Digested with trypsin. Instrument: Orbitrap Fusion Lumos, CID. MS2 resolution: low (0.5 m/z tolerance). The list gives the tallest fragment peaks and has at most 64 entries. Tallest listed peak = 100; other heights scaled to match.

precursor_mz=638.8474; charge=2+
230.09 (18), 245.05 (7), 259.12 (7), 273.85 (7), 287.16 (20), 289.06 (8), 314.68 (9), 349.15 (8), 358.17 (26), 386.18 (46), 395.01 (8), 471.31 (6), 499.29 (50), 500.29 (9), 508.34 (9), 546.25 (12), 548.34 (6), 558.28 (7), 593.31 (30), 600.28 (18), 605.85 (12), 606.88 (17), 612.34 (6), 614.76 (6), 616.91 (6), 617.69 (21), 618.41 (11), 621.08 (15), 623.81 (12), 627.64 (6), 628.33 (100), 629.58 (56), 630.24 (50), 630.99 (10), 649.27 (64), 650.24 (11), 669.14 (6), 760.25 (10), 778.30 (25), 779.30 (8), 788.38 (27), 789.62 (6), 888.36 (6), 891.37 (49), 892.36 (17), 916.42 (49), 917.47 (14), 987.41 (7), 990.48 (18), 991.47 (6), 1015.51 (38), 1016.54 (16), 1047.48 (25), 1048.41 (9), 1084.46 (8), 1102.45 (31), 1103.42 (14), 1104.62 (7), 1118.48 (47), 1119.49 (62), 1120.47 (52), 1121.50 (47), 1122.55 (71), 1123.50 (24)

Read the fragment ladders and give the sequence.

Precursor record: m/z 638.8474 | charge 2+ | neutral mass 1275.680 Da.

y series, read from the C-terminus, starting from water plus a proton (19.018):
y ion 649.27: +630.25 = an unread stretch
y ion 778.30: +129.03 = E
y ion 891.37: +113.07 = L/I
y ion 990.48: +99.11 = V
What is left from the last y ion to MH+: 286.21 = G with the terminal +229.16

With a proton (1.007) as the starting point, the b ladder from the N-terminus reads:
b1 287.16: +286.15 = G with the terminal +229.16
b2 386.18: +99.02 = V
b3 499.29: +113.11 = L/I
b4 628.33: +129.04 = E
b5 788.38: +160.05 = C(+57.02)
b6 916.42: +128.04 = Q
b7 1015.51: +99.09 = V
b8 1102.45: +86.94 = S
Subtract the last b ion from the whole peptide (MH+, less water): 156.23 = R

The sequence assigned to this spectrum is [TMT6plex]-GVLEC[Carbamidomethyl]QVSR, and its computed mass is 1275.681 Da. The masses do not tell L from I, so that choice is not read from the ladders.

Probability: 99%
Peaks accounted for: 259.12: a1, 287.16: b1, 358.17: a2, 386.18: b2, 499.29: b3, 500.29: b3 isotope, 628.33: b4, 629.58: prec-H2O++, 649.27: y5, 650.24: y5 isotope, 760.25: y6-H2O, 778.30: y6, 779.30: y6 isotope, 788.38: b5, 888.36: a6, 891.37: y7, 892.36: y7 isotope, 916.42: b6, 917.47: b6 isotope, 987.41: a7, 990.48: y8, 991.47: y8 isotope, 1015.51: b7, 1016.54: b7 isotope, 1084.46: b8-H2O, 1102.45: b8, 1103.42: b8 isotope